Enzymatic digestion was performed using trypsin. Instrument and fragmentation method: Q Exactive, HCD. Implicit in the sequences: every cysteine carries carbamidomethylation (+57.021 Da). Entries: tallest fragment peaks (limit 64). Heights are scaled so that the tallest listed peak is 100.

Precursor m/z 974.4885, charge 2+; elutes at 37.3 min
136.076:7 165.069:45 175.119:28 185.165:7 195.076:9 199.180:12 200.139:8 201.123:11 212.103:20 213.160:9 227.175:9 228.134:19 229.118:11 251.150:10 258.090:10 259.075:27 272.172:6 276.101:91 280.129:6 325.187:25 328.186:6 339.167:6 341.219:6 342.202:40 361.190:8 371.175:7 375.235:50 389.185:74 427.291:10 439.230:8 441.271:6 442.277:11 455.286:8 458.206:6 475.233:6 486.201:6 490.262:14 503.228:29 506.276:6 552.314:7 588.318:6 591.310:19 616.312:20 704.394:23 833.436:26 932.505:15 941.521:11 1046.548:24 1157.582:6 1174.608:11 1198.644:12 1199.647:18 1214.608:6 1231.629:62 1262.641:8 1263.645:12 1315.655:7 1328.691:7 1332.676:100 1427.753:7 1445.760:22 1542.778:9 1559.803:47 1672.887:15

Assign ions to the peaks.
y1 = 175.119, y3 = 375.235, y4 = 490.262, y5 = 591.310, y6 = 704.394, y7 = 833.436, y8 = 932.505, y9 = 1046.548, y10 = 1174.608, y11 = 1231.629, y12 = 1332.676, y13 = 1445.760, y14 = 1559.803, y15 = 1672.887, b2 = 276.101, b3 = 389.185, b4 = 503.228, b5 = 616.312, y10-NH3 = 1157.582, y11-NH3 = 1214.608, y12-NH3 = 1315.655, y13-H2O = 1427.753, y14-NH3 = 1542.778, b2-CH4SO = 212.103, b2-H2O = 258.090, b2-NH3 = 259.075, b3-CH4SO = 325.187, b3-H2O = 371.175, b4-CH4SO = 439.230, b4-NH3 = 486.201, b5-CH4SO = 552.314, a3 = 361.190, a4 = 475.233, a5 = 588.318, internal IN-CO = 200.139, internal SL = 201.123, internal IN = 228.134, internal VE = 229.118, internal INI = 341.219

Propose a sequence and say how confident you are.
{"M[Oxidation]QINITGQNVELTDSLR": "good"}
Likely co-fragmented peptide: LIDIVEPTDKTVDALM[Oxidation]R (2+, m/z 973.02): b2 = 227.175, b3 = 342.202, b4 = 455.286, y4 = 506.276, y11 = 1262.641